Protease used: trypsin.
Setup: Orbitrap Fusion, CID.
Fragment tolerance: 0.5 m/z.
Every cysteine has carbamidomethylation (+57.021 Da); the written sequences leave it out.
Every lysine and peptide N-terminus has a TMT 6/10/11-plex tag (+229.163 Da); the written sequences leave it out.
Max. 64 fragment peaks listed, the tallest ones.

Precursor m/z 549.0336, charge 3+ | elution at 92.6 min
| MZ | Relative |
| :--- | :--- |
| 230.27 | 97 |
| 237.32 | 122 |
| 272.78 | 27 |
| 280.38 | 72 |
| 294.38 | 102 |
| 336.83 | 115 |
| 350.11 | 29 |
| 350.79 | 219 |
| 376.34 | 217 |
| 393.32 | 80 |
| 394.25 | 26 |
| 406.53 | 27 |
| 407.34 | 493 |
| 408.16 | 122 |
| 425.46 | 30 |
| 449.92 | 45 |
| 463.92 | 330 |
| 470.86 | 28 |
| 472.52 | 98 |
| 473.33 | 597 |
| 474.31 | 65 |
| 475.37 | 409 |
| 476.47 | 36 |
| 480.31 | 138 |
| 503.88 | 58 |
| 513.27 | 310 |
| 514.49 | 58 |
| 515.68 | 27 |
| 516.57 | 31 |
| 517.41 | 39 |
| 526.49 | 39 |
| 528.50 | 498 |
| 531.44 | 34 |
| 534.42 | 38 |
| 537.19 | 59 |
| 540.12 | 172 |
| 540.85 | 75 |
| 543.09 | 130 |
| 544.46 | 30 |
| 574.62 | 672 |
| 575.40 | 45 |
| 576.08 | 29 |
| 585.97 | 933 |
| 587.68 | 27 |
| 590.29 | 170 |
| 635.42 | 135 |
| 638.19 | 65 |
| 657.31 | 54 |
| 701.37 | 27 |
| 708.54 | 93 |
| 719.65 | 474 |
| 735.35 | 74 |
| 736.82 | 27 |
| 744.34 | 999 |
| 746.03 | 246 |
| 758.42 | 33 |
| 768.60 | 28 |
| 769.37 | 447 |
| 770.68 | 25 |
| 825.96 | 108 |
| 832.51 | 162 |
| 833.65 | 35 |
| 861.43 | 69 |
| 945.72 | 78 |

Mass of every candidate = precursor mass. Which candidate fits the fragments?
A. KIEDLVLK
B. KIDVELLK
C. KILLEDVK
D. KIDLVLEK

C
Matched b and y fragment ions: 9 for A, 8 for B, 15 for C and 9 for D.

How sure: firm
Peaks accounted for: 294.38 b1²⁺; 350.79 b2²⁺; 376.34 y1; 407.34 b3²⁺; 463.92 b4²⁺; 473.33 y6²⁺; 475.37 y2; 476.47 y2 isotope; 528.50 b5²⁺; 543.09 precursor-H2O³⁺; 585.97 b6²⁺; 590.29 y3; 635.42 b7²⁺; 832.51 y5; 833.65 y5 isotope; 945.72 y6